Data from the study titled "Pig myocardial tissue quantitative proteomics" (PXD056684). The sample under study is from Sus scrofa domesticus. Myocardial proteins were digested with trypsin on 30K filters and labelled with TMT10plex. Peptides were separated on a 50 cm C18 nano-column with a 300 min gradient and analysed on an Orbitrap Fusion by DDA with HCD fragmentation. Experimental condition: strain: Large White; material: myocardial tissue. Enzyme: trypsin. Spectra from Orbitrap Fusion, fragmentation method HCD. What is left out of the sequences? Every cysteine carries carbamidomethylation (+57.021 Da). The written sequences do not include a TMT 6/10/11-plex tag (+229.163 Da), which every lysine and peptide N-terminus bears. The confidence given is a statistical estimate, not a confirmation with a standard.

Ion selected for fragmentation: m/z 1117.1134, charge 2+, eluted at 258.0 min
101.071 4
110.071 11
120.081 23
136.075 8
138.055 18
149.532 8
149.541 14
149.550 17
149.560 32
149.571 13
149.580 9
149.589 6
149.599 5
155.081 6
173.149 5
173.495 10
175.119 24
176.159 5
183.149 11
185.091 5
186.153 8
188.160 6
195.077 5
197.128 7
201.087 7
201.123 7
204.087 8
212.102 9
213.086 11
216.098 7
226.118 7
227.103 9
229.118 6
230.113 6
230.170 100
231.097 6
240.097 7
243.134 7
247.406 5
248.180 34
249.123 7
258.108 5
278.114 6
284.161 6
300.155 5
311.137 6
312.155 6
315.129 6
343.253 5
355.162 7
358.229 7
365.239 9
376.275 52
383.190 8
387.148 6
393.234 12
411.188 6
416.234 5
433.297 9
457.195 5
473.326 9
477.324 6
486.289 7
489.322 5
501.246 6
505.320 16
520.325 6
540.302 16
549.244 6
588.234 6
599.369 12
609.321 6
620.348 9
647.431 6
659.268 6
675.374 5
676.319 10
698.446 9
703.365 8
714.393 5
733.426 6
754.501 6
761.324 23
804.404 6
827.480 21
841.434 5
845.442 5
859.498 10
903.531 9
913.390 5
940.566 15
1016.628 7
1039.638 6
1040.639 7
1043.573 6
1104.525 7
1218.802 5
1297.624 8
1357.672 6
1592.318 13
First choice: YFYTGNEILGLIDEK (almost certain, 99%)
Modified residues: only the fixed ones
Intensity explained: 29%
Bonds covered: 11 of 14
Observed mass: 2232.212 Da
Order taken from the database: G5-E7, G10-L11
What each peak is: 120.081 (F immonium); 136.075 (Y immonium); 230.170 (whole tag); 365.239 (a(1)); 376.275 (y(1)); 393.234 (b(1)); 505.320 (y(2)); 540.302 (b(2)); 620.348 (y(3)); 675.374 (a(3)); 703.365 (b(3)); 733.426 (y(4)); 804.404 (b(4)); 903.531 (y(6)); 1016.628 (y(7)); 1104.525 (b(7))